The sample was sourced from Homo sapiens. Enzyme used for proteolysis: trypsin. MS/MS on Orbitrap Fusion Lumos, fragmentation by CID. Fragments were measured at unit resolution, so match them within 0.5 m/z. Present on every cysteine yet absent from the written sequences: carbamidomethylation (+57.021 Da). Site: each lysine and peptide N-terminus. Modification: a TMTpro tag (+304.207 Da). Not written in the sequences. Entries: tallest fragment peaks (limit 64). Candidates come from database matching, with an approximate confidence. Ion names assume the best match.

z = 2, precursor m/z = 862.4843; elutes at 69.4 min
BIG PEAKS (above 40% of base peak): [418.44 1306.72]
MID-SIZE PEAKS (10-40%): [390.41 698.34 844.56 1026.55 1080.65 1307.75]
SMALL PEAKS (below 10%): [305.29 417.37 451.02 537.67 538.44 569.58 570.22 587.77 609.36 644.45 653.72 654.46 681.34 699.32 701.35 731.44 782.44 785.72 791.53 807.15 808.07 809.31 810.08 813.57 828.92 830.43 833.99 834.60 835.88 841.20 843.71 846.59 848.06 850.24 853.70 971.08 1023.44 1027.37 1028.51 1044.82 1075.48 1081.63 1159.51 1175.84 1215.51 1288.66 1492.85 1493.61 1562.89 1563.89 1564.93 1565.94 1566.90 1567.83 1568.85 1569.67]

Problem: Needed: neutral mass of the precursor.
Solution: 1722.954 Da, obtained as 2 × (m/z − 1.00728).

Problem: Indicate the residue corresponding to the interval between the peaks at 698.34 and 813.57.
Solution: Gap 115.23: aspartate (D), residue mass 115.03.

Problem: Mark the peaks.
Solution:
570.22 → y6
698.34 → y7
813.57 → y8
1023.44 → y10
1080.65 → y11
1306.72 → y13
418.44 → b1
644.45 → b3
701.35 → b4
1026.55 → b7
1492.85 → b12
681.34 → y7-NH3
390.41 → a1
853.70 → precursor-H2O^2
699.32 → y7 isotope
1027.37 → b7 isotope
1081.63 → y11 isotope
1307.75 → y13 isotope

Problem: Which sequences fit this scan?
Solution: IPEGPIDQGPAIGR (0.99)

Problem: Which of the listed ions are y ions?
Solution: y6, y7, y8, y10, y11 and y13.

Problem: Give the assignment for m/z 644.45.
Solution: Ion b3 is the peak at m/z 644.45: the first 3 residues (IPE), charge 1+.

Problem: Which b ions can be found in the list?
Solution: b1, b3, b4, b7 and b12.

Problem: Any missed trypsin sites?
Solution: There are none.